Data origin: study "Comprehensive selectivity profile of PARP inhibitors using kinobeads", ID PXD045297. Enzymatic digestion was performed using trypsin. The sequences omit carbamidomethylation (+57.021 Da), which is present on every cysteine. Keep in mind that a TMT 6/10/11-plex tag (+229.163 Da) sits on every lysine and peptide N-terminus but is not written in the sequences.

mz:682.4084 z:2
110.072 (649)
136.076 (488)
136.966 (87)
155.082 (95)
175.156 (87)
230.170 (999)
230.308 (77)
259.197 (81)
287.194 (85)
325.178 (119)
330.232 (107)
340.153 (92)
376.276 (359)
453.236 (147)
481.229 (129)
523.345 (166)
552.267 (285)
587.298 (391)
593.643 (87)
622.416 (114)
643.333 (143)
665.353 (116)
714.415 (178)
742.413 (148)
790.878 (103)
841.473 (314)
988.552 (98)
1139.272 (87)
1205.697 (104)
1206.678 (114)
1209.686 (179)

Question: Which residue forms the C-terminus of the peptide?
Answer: K (lysine).

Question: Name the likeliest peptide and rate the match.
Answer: GAGNGGVVFK
ID confidence: 99%

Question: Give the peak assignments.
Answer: 230.17 intact tag, 376.28 y(1)+, 841.47 b(8)+, 714.42 a(7)+, 523.35 y(2)+, 742.41 b(7)+, 643.33 b(6)+, 622.42 y(3)+, 330.23 a(2)+, 988.55 b(9)+, 287.19 b(1)+, 259.20 a(1)+

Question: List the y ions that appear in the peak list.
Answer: y1, y2 and y3.

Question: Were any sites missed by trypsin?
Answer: Zero.